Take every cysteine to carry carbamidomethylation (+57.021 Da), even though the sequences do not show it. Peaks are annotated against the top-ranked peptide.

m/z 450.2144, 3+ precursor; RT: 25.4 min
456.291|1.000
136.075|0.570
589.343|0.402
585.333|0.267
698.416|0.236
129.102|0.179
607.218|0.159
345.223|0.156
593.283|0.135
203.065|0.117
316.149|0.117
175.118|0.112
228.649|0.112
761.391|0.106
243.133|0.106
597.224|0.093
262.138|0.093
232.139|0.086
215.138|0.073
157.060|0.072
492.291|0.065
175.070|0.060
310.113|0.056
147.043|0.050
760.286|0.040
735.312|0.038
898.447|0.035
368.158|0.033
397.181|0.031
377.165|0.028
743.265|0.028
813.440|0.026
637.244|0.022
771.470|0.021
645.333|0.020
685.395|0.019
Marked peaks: 175.118 [y(1)], 232.139 [y(2)], 345.223 [y(3)], 492.291 [y(4)], 589.343 [y(5)], 761.391 [y(7)], 898.447 [y(8)], 593.283 [y(11)++], 760.286 [b(7)], 310.113 [internal HGD], 136.075 [imm Y]
Peptide candidates: {"YGTEHGDPFLGR": 0.99}
Formula: C60H85N17O19
Monoisotopic mass: 1347.6208 Da
Precursor mass error: +0.4 ppm
Intensity explained: 37%
Cleavages seen: 8 of 11
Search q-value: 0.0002
Protein: ATP-dependent zinc metalloprotease FtsH (ftsH, I7GG40)
Protein positions: 527-538
Species: Mycolicibacterium smegmatis
Measured neutral mass: 1347.621 Da

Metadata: The sample originates from Mycolicibacterium smegmatis. Sample conditions: material: cells; genotype: wild type (untagged); time: stationary phase (24 h); medium: Middlebrook 7H9 with 0.2% glycerol and 0.05% Tween 80; extract: anti-FLAG immunoprecipitation eluate. Peptides were generated by digestion with trypsin. Precursors were fragmented using HCD; instrument: Orbitrap Fusion Lumos.